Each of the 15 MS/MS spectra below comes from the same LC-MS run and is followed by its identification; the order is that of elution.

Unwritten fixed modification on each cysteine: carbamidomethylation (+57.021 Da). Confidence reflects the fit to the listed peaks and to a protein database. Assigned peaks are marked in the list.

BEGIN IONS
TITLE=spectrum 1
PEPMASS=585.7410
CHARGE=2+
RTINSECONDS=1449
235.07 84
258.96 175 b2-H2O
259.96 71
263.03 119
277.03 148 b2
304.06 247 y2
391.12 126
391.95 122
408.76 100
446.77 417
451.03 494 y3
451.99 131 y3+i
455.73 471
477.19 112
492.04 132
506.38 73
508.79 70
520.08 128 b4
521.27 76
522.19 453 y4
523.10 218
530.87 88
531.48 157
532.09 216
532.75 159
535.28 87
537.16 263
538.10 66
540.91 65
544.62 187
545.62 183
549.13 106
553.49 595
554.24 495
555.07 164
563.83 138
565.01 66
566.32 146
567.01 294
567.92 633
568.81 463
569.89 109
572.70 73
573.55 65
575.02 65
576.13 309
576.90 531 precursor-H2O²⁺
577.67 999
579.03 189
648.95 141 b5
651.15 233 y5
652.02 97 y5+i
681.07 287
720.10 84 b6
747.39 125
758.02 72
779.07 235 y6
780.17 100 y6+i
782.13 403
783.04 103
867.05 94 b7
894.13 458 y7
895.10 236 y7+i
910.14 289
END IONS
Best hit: M[Oxidation]EDQEAFER
P(correct): 0.99

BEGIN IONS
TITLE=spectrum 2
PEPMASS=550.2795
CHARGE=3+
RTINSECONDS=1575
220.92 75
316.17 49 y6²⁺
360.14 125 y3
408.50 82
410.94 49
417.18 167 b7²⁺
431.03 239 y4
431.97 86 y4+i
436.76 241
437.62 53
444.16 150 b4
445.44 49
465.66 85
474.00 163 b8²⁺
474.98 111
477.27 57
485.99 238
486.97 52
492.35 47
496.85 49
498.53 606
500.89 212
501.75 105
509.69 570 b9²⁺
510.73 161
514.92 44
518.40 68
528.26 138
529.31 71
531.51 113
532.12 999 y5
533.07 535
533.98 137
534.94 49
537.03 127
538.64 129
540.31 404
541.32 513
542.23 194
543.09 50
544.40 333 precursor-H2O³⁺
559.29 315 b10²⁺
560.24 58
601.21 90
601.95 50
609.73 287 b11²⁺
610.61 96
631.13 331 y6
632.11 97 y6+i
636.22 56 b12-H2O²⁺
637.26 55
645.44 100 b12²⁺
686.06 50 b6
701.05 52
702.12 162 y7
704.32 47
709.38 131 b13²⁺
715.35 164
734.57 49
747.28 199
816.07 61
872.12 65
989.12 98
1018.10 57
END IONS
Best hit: KPM[Oxidation]ANQFNAVTAQGR
P(correct): 0.99

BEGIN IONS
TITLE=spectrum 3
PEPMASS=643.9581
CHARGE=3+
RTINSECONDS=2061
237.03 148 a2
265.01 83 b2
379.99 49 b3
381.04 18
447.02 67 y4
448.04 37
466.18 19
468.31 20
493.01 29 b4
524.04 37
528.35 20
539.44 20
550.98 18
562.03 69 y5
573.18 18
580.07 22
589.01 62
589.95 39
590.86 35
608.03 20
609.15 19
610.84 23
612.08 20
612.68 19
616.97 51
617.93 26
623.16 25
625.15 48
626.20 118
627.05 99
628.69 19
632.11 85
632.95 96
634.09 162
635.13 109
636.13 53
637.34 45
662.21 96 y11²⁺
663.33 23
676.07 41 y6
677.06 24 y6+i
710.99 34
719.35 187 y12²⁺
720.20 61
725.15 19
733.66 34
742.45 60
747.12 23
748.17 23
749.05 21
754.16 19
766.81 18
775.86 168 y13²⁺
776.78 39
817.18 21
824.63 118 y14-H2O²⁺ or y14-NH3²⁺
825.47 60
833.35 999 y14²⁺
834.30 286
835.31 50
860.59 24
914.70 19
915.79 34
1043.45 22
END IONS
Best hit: TYDLNFKEENNDGSQR
P(correct): 0.99

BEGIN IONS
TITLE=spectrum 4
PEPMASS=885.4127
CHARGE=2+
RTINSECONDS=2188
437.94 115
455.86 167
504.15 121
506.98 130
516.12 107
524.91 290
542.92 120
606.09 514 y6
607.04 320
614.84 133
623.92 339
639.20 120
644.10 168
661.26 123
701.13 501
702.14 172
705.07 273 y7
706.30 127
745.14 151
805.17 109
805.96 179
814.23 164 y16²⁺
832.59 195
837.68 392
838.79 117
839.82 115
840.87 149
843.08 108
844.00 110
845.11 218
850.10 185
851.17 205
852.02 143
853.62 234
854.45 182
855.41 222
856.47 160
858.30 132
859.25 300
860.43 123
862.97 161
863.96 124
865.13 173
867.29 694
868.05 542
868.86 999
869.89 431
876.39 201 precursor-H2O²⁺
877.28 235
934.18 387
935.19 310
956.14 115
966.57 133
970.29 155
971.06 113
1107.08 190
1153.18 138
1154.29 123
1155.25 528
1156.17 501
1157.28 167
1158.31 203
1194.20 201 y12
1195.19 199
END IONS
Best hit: AATANFSSESVVSEGGEK
P(correct): 0.90

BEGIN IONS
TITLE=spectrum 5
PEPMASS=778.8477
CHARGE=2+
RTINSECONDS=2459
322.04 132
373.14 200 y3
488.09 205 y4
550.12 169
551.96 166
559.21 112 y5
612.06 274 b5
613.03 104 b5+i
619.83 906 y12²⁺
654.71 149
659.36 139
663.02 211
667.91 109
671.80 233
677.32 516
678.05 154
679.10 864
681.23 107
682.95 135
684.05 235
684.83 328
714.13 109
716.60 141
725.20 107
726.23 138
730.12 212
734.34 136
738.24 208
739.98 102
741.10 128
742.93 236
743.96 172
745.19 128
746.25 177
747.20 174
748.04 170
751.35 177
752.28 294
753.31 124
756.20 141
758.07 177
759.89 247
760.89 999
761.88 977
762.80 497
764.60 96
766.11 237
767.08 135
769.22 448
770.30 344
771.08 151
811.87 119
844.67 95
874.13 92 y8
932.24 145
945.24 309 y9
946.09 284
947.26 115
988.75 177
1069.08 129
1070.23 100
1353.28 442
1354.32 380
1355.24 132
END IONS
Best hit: [Acetyl]-M[Oxidation]EPPVAEDAADPTR
P(correct): 0.95

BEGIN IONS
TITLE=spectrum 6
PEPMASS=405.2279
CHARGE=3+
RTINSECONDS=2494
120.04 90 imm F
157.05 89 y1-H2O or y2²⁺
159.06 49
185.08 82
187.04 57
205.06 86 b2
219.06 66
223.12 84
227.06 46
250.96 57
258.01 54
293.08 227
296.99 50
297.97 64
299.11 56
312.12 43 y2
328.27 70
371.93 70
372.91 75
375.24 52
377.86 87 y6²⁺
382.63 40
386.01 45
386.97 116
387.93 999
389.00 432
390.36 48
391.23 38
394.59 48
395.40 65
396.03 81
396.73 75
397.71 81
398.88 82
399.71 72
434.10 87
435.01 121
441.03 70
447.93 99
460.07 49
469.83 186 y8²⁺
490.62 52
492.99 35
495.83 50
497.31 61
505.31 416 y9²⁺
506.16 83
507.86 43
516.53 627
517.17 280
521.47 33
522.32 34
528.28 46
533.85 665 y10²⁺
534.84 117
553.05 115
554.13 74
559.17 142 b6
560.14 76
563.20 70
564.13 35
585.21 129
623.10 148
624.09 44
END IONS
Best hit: FGAAIVTLEHR
P(correct): 0.99

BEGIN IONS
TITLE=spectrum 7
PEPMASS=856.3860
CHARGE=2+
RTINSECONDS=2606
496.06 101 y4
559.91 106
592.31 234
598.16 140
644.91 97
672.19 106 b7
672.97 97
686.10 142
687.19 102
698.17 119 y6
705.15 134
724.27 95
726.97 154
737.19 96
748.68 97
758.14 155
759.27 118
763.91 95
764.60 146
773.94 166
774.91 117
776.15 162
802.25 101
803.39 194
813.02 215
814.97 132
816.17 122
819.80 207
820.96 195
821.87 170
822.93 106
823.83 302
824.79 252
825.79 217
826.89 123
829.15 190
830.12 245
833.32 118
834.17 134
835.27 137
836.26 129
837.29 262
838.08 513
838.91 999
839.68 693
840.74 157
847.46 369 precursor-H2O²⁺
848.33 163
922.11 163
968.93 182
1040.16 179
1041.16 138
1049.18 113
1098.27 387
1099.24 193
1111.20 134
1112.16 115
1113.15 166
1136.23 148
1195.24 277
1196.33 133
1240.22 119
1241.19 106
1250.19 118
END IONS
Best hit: AIESAEANLDSDSFDK
P(correct): 0.90

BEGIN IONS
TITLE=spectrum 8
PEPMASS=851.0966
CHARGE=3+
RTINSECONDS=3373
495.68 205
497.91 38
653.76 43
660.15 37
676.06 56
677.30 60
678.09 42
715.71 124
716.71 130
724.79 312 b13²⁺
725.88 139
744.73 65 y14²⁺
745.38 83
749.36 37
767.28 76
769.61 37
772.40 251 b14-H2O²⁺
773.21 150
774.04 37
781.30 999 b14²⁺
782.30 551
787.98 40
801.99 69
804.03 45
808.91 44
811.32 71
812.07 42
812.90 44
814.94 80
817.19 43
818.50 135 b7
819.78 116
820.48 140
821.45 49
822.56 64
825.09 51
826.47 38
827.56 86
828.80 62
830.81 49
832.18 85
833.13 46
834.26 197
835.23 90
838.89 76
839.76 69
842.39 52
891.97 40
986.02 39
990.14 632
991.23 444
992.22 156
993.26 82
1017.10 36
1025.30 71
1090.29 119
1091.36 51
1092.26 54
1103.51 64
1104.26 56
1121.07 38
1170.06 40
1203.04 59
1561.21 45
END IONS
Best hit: FFLSHSVVM[Oxidation]GPTEIPSQSTETIK
P(correct): 0.90

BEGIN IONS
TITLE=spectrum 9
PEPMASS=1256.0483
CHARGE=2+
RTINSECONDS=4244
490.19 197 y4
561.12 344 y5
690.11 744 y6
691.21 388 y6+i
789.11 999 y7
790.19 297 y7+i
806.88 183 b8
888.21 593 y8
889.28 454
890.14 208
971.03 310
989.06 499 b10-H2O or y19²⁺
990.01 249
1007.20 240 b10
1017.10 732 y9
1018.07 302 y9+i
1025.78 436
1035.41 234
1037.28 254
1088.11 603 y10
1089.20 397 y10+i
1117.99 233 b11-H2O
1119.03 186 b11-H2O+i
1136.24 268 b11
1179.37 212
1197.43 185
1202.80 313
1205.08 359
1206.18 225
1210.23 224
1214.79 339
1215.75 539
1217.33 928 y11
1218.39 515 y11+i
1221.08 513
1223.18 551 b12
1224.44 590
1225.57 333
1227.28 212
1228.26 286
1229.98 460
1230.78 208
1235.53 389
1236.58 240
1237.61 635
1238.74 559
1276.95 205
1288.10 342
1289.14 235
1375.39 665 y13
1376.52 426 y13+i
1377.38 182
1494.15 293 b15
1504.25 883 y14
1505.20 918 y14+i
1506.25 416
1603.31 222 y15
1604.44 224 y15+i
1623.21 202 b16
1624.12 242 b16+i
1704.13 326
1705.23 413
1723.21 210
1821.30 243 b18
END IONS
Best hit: DDSSESDATVESAEAEVVEASEVR
P(correct): 0.99

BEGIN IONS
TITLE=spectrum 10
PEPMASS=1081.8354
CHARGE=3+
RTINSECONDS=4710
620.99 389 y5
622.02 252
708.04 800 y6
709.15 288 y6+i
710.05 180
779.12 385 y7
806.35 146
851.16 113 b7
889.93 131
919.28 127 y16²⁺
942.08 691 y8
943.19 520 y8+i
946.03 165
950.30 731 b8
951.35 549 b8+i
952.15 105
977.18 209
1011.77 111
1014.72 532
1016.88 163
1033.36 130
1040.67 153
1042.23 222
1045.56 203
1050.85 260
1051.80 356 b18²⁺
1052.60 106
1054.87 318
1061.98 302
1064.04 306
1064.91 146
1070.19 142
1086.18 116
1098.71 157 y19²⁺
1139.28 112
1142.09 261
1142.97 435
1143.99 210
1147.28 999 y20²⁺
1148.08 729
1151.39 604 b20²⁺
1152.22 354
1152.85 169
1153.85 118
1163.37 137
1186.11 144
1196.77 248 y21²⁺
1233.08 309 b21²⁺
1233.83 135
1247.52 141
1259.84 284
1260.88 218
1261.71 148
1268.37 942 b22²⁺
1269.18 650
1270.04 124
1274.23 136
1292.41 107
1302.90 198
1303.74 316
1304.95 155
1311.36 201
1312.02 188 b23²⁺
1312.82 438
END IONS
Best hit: LLFLHVQVPDEDGFNDM[Oxidation]DSIYASPDDFK
P(correct): 0.90

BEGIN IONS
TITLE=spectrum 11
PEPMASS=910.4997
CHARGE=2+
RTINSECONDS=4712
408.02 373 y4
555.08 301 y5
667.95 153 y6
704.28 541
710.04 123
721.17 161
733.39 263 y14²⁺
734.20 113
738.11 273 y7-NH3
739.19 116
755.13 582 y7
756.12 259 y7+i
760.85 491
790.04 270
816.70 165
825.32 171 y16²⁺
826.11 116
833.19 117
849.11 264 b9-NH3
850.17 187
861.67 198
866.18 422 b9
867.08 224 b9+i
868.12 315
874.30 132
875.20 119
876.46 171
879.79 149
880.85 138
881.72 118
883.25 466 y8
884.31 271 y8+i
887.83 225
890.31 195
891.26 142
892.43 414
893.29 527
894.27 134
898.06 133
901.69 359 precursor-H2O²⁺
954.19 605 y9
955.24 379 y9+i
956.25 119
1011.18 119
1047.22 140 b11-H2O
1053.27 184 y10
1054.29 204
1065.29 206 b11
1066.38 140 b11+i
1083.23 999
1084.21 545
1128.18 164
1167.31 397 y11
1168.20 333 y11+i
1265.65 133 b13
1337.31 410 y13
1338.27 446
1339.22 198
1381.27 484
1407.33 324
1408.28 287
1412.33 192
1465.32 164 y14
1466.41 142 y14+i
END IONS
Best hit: GLALQGLNVAQSLFSSSK
P(correct): 0.99

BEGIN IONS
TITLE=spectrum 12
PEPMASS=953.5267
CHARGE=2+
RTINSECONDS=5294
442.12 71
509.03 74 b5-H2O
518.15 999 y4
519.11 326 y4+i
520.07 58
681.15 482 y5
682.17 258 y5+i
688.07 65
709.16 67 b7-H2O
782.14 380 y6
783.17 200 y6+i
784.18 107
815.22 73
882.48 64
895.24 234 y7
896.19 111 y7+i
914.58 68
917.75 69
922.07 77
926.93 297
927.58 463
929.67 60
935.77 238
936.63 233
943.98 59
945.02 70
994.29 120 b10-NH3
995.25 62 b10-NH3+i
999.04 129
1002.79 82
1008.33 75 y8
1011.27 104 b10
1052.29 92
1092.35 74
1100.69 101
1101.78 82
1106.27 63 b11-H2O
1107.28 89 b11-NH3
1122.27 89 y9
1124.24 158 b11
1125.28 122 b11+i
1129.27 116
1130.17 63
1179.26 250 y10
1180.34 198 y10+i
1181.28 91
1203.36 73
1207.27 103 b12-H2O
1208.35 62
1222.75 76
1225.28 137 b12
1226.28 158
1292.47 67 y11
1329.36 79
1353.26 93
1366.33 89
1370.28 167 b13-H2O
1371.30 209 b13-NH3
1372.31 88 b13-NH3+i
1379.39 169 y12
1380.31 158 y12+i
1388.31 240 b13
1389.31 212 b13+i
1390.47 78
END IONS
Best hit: EAVNISLGNLLTYPFVR
P(correct): 0.99

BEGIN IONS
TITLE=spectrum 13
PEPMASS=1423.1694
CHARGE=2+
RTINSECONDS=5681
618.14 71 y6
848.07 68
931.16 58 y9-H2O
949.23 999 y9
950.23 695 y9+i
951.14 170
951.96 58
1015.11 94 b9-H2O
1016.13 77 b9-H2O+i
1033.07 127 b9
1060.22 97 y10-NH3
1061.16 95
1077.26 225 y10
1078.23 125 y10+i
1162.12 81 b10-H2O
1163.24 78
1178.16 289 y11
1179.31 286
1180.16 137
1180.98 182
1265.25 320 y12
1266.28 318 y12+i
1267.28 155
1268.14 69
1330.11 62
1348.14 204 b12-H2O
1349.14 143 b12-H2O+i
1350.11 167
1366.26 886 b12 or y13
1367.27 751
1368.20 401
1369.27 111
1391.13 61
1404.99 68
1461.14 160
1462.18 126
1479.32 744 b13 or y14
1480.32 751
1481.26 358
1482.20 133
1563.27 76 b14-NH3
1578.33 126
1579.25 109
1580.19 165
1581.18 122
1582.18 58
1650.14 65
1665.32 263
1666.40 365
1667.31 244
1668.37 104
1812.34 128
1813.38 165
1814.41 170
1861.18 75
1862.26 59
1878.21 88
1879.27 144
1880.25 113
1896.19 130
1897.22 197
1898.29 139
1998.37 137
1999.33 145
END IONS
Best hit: MADDDGLEWFSVITSTQPSFTELAGK
P(correct): 0.90

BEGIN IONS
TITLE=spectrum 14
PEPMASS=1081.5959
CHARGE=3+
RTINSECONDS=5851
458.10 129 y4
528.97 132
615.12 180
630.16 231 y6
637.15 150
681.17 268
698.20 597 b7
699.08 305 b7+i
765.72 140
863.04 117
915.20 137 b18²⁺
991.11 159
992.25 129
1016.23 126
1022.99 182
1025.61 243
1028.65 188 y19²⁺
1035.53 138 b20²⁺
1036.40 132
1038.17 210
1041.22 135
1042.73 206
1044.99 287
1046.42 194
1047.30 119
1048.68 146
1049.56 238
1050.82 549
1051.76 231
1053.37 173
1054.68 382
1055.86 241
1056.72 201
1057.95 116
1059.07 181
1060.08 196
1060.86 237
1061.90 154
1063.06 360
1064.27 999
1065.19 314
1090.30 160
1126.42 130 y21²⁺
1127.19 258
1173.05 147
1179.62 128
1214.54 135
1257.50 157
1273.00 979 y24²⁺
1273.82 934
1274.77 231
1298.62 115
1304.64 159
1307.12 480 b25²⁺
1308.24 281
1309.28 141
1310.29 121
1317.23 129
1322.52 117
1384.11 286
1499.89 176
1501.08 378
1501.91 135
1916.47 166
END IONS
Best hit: QSQVLAAPPVVPFAQPVVQLSEEVVTADVPK
P(correct): 0.90

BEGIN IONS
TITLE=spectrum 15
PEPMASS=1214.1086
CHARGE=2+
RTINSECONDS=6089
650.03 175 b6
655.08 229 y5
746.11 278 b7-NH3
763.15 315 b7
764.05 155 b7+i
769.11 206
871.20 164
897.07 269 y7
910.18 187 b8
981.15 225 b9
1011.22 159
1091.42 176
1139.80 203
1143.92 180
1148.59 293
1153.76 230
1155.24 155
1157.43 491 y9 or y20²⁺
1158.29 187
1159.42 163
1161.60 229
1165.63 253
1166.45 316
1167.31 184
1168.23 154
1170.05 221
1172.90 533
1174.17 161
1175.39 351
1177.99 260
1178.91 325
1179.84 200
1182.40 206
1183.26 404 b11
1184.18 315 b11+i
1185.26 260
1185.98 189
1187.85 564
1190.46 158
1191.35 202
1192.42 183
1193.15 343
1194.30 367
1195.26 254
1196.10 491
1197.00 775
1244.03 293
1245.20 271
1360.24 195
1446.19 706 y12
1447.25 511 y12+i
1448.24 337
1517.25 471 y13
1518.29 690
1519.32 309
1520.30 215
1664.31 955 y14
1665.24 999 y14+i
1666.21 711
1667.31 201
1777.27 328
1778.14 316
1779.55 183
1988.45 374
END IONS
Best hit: LPDNPIIFASDSFLELTEYSR
P(correct): 0.90

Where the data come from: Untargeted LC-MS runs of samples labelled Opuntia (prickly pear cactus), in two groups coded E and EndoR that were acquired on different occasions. The protease used was trypsin. Note that fragmentation was by CID. Fragment masses are of low resolution, good to about 0.5 m/z.